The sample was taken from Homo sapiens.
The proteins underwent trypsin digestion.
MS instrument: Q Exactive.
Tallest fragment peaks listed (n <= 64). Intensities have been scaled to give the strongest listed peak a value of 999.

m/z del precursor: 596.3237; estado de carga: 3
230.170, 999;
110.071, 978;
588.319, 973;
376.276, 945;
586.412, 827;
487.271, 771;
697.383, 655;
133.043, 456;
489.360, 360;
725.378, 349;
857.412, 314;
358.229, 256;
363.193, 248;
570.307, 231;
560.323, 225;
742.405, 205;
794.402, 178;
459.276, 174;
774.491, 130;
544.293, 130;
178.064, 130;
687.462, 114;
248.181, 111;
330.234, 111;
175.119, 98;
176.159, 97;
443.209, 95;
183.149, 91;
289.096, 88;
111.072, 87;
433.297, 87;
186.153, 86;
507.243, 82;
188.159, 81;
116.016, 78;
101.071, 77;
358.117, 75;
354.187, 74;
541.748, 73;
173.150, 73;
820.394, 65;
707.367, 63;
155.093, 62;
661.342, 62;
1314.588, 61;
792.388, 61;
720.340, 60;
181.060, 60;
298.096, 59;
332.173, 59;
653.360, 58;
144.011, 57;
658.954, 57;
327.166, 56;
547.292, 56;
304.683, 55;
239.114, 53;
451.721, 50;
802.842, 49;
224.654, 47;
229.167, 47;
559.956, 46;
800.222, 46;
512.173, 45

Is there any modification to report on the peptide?
Yes, it is modified: a TMT 6/10/11-plex tag on the N-terminus, carbamidomethylation on C5 and a TMT 6/10/11-plex tag on K11.

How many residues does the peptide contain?
11 residues long.

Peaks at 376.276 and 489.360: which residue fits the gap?
Gap: 113.084 | Match: leucine or isoleucine (L/I) | Residue mass: 113.084

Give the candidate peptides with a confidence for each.
[TMT6plex]-QETHC[Carbamidomethyl]QSTPLK[TMT6plex] (confidence 0.99)

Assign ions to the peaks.
y1 at 376.276, y2 at 489.360, y3 at 586.412, y4 at 687.462, y5 at 774.491, b1 at 358.229, b2 at 487.271, b3 at 588.319, b4 at 725.378, b4++ at 363.193, b5++ at 443.209, b6++ at 507.243, b3-H2O at 570.307, b4-H2O at 707.367, b4-H2O++ at 354.187, b7-H2O++ at 541.748, a1 at 330.234, a2 at 459.276, a3 at 560.323, a4 at 697.383, int. TH at 239.114, int. C[Carbamidomethyl]Q at 289.096, int. HC[Carbamidomethyl] at 298.096, imm. Q at 101.071, imm. H at 110.071, imm. C(cam) at 133.043, intact tag at 230.170

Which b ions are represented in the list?
b1, b2, b3, b4, b5 and b6.

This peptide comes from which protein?
Anillin (ANLN, Q9NQW6), residues 465 to 475.

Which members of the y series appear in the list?
y1, y2, y3, y4 and y5.